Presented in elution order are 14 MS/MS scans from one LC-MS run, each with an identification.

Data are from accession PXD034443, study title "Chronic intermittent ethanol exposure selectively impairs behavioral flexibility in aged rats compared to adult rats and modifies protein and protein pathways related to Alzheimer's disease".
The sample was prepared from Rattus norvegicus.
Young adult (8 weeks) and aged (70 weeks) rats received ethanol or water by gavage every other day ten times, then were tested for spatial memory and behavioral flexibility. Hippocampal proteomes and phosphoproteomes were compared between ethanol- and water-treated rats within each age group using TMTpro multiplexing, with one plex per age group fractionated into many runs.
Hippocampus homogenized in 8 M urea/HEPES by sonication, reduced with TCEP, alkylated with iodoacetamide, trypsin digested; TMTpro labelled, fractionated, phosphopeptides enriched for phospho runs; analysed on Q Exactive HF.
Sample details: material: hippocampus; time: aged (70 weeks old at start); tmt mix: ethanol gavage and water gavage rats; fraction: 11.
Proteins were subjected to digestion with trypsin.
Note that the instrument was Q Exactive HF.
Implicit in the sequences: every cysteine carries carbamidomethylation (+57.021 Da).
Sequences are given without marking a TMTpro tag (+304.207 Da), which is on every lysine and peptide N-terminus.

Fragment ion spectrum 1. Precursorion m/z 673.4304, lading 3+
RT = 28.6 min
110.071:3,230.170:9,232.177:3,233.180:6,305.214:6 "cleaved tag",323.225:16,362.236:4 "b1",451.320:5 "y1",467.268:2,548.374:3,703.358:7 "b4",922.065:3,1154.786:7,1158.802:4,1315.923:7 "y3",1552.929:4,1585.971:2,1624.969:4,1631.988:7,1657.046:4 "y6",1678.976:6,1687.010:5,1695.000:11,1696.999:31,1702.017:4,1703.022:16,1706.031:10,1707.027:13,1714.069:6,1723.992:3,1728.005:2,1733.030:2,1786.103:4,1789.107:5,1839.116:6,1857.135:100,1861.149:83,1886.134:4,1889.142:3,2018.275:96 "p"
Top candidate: GPEDKKK, 0.90
Mods: only the fixed ones | Bond coverage: 3 of 6 | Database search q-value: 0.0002

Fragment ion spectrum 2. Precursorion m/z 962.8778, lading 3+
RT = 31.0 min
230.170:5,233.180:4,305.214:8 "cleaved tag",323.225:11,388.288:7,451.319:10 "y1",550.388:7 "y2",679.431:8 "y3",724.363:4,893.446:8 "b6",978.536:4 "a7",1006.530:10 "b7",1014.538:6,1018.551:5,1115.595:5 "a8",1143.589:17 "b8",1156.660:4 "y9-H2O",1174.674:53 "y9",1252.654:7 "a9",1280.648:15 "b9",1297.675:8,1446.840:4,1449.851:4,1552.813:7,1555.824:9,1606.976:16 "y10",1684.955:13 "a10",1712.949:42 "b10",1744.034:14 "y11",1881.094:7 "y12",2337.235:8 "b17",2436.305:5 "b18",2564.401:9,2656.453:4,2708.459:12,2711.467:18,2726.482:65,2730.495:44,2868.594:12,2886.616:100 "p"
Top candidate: CGSLGNIHHKPGGGQVEVK, 0.90
Mods: only the fixed ones | Bond coverage: 8 of 18 | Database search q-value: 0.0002

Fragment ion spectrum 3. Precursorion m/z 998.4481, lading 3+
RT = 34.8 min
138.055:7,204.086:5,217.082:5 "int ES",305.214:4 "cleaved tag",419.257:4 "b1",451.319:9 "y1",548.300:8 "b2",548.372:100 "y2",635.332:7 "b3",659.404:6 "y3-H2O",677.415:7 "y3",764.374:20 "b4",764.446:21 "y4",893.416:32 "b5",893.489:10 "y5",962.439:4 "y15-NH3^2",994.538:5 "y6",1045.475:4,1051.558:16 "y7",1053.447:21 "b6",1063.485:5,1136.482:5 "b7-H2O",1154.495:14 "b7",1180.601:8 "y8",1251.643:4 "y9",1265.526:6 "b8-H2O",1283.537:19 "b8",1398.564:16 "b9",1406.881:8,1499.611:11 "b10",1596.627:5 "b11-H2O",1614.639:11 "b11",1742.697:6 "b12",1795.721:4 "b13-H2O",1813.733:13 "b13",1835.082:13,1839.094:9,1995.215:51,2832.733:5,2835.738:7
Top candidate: NESEECTEDTDQAEGTESEPK, 0.99
Mods: only the fixed ones | Bond coverage: 20 of 20 | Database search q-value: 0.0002 | Organism: Rattus norvegicus

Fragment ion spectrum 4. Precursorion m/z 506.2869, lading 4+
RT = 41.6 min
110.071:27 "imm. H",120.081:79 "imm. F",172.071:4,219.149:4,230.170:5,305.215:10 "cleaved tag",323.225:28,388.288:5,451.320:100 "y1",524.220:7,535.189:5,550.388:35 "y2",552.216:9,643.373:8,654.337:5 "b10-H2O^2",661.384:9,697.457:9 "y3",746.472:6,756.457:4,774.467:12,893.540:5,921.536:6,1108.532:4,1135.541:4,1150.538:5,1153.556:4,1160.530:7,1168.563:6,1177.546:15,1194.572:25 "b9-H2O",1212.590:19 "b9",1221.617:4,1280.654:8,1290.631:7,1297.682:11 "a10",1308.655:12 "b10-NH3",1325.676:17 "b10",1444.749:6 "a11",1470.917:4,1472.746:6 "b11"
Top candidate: NGDQHPSATLFVK, 0.90
Mods: only the fixed ones | Bond coverage: 4 of 12 | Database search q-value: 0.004 | Organism: Rattus norvegicus

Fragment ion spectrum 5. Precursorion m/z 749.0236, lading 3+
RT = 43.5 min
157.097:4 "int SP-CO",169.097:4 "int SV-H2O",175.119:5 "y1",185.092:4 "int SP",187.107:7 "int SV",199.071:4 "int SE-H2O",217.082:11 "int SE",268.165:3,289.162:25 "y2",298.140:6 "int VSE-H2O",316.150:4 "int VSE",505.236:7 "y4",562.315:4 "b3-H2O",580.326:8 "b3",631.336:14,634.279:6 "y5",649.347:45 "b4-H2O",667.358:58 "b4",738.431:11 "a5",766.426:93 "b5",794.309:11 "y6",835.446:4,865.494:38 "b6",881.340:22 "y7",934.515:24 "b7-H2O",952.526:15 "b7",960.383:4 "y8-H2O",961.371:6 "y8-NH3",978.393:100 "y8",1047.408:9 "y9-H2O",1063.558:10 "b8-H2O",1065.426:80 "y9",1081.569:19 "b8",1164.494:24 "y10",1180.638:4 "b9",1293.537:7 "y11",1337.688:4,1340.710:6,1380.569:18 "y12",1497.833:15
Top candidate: SSTSVVSEVSPSCETDNR, 0.99
Mods: only the fixed ones | Bond coverage: 14 of 17 | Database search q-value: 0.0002 | Organism: Rattus norvegicus

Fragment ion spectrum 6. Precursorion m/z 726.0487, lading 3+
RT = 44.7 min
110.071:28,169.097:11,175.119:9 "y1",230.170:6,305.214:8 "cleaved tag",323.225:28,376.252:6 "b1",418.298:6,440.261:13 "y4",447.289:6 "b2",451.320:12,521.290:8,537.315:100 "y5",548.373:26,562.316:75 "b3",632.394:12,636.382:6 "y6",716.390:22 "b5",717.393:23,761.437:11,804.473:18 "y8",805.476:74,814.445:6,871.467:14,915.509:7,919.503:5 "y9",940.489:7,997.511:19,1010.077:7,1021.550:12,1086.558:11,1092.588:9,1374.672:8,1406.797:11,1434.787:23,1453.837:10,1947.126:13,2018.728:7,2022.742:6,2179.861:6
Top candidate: AADPGPGSGAATDPAVPPPAR, 0.99
Mods: only the fixed ones | Bond coverage: 10 of 20 | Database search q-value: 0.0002 | Organism: Rattus norvegicus

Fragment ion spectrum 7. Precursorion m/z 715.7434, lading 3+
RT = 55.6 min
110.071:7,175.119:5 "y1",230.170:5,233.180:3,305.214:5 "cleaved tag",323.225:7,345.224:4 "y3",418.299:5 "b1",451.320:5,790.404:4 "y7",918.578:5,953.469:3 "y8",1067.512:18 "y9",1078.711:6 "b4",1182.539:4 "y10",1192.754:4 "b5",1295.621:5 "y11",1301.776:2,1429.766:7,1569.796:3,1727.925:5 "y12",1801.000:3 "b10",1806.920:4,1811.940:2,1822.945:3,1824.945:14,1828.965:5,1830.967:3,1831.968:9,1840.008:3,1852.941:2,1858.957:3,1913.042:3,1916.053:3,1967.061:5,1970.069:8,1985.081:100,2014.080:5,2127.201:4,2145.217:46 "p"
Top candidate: IKLDNYSTQELGR, 0.99
Mods: only the fixed ones | Bond coverage: 8 of 12 | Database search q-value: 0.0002 | Organism: Rattus norvegicus

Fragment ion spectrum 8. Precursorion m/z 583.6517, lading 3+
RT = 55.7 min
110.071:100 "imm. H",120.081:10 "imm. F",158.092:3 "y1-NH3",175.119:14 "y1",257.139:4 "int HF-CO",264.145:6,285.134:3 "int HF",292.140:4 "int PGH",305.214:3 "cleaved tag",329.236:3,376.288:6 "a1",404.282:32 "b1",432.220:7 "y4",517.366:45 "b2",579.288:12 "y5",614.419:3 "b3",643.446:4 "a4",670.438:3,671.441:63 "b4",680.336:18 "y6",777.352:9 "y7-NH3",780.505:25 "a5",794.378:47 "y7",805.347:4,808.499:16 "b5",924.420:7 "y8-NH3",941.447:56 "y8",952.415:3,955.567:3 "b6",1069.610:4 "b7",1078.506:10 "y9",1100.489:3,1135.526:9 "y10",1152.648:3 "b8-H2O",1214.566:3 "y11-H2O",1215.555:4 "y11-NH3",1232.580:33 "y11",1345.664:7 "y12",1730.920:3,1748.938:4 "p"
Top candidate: VLPGHFNTFGAER, 0.99
Mods: only the fixed ones | Bond coverage: 10 of 12 | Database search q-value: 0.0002 | Organism: Rattus norvegicus

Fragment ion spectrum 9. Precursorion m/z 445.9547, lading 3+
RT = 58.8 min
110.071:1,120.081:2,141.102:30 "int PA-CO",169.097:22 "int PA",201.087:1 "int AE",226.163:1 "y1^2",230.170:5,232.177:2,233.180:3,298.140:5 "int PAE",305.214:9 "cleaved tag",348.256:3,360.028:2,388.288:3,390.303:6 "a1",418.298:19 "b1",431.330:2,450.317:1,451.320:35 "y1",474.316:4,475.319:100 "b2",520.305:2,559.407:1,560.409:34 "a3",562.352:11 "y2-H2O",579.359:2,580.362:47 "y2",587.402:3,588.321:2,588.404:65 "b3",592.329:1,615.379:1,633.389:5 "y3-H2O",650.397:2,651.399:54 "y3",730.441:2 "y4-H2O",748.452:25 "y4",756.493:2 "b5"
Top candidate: LGIPAEK, 0.99
Mods: only the fixed ones | Bond coverage: 6 of 6 | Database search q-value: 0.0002

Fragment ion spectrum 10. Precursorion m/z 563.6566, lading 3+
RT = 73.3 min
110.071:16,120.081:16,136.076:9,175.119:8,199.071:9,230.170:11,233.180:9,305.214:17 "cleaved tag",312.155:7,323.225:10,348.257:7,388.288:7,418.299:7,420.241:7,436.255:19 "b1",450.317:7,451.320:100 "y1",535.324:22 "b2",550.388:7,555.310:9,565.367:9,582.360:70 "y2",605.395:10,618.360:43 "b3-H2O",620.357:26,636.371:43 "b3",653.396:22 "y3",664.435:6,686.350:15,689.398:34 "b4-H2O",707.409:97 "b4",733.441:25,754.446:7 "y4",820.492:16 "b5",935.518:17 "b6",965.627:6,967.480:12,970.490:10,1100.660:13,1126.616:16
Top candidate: MVTALDTAMK, 0.99
Mods: only the fixed ones | Bond coverage: 9 of 9 | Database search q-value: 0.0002 | Organism: Rattus norvegicus

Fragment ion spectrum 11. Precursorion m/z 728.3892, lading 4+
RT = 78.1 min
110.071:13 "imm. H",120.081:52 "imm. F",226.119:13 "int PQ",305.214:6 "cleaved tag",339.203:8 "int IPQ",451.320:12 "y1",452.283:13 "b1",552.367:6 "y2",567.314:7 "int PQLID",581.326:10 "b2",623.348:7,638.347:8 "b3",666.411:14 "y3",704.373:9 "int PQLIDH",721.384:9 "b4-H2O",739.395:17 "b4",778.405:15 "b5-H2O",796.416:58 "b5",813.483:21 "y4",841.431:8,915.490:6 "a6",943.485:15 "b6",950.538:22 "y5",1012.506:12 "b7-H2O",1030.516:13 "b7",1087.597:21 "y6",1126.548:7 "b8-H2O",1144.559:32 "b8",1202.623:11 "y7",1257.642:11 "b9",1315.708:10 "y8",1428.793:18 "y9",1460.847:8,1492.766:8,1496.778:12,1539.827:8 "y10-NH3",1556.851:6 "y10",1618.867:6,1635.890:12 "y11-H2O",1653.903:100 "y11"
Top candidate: FEGTGFSNIPQLIDHHFNTK, 0.99
Mods: only the fixed ones | Bond coverage: 19 of 19 | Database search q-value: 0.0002 | Organism: Rattus norvegicus

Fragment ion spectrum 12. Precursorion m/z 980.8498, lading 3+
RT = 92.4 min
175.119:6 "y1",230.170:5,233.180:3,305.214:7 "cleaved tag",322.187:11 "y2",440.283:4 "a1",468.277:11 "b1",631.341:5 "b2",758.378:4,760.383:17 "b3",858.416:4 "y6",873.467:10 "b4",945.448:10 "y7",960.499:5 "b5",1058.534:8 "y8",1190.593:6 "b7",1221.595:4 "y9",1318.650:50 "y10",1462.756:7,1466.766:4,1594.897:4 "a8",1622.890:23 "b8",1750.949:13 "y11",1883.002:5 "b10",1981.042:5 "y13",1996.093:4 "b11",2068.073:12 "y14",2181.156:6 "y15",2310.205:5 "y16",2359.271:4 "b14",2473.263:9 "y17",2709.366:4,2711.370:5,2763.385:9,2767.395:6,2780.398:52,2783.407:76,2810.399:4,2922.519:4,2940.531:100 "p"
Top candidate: YYEISTEKPYLSYLMEFR, 0.99
Mods: only the fixed ones | Bond coverage: 14 of 17 | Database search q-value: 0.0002 | Organism: Rattus norvegicus

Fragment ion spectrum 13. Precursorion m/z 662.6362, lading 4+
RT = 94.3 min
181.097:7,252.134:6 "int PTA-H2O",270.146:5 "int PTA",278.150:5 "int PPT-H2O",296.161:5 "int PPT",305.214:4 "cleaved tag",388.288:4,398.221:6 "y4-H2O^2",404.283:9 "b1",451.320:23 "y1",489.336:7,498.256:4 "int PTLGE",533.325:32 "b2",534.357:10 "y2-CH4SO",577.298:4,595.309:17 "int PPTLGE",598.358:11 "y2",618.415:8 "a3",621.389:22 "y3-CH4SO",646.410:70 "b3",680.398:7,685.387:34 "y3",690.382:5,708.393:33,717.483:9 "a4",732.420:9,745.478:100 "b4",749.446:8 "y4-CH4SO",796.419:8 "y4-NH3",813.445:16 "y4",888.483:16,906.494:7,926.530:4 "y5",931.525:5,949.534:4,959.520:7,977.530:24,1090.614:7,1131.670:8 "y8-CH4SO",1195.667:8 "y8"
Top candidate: VELVPPTLGEIPTAIQSM[Oxidation]K, 0.99
Mods: oxidation on M18 | Bond coverage: 10 of 18 | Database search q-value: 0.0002 | Organism: Rattus norvegicus

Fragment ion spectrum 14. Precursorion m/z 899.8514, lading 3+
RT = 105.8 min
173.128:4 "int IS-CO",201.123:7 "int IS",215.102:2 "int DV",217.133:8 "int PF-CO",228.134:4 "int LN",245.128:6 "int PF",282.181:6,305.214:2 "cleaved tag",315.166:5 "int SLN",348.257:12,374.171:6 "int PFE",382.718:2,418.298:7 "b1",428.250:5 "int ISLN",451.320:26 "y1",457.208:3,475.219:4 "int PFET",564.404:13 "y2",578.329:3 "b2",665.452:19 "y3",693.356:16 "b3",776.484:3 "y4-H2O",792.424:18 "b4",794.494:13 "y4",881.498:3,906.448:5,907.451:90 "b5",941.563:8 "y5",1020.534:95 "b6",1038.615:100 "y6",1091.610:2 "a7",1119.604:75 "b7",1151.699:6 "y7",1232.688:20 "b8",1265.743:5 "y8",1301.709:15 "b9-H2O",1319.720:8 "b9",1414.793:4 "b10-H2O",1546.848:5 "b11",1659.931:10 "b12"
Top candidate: ICDVDLVISLNIPFETLK, 0.99
Mods: only the fixed ones | Bond coverage: 17 of 17 | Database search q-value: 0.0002 | Organism: Rattus norvegicus